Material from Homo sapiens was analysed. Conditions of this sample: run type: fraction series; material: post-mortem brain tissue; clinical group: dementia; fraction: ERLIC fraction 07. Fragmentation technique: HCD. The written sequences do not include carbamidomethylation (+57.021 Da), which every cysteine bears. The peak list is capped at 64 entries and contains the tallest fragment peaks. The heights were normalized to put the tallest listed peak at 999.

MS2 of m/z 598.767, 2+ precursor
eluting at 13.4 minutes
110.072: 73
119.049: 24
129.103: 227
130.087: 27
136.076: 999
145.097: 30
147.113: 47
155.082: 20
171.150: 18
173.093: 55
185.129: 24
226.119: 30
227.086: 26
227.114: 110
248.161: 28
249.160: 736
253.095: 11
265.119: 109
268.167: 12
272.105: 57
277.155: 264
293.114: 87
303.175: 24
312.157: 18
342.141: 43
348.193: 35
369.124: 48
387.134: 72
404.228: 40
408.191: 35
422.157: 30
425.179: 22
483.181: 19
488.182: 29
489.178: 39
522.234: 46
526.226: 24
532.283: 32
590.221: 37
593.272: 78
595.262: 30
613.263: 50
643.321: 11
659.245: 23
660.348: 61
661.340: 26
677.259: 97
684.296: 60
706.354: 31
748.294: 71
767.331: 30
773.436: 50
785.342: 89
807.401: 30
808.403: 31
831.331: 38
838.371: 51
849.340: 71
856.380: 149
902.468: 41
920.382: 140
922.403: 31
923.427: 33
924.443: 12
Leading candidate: YLATASTM(ox)DHA - almost certain, 99%
Modifications: oxidation on M8
Calculated mass: 1195.5179 Da
Explained intensity: 67%
Order taken from the database: Y1-L2, H10-A11
Fragment assignments:
227.114 → y2+
342.141 → y3+
489.178 → y4+
590.221 → y5+
677.259 → y6+
748.294 → y7+
849.340 → y8+
425.179 → y8++
920.382 → y9+
277.155 → b2+
348.193 → b3+
526.226 → y5-CH4SO+
613.263 → y6-CH4SO+
659.245 → y6-H2O+
684.296 → y7-CH4SO+
785.342 → y8-CH4SO+
831.331 → y8-H2O+
856.380 → y9-CH4SO+
249.160 → a2+
145.097 → int(AT-CO)
155.082 → int(AT-H2O)
173.093 → int(AT)
185.129 → int(LA)
253.095 → int(DH)
110.072 → Imm-H
136.076 → Imm-Y